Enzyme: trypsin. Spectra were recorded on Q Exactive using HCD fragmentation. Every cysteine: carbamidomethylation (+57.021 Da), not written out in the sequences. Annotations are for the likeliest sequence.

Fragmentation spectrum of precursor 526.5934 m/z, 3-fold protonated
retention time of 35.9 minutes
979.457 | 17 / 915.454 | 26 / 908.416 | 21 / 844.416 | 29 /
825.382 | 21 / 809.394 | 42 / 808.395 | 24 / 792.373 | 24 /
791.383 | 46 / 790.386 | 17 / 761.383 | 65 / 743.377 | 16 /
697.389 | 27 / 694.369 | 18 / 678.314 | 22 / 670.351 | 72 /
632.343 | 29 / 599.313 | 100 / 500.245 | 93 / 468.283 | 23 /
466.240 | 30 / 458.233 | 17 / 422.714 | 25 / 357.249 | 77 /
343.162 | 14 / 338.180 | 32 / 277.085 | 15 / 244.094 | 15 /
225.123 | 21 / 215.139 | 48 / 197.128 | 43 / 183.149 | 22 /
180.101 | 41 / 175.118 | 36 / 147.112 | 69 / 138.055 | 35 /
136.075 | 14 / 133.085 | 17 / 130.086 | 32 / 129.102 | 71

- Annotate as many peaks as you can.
  129.102 = y1-H2O; 130.086 = y1-NH3; 147.112 = y1; 244.094 = int(QD); 277.085 = int(M(+15.99)E); 343.162 = int(DGAV); 357.249 = y3; 468.283 = y4-NH3; 500.245 = b5; 599.313 = b6; 632.343 = y5; 670.351 = b7; 697.389 = y6-CH4SO; 743.377 = y6-H2O; 761.383 = y6; 844.416 = y7-CH4SO; 908.416 = y7; 915.454 = y8-CH4SO; 979.457 = y8

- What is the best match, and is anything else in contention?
  - KQDGAVAM(+15.99)EM(+15.99)QPLK: 99%

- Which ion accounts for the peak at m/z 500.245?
  The ion at m/z 500.245 is b5, corresponding to the first 5 residues (KQDGA), charge 1+.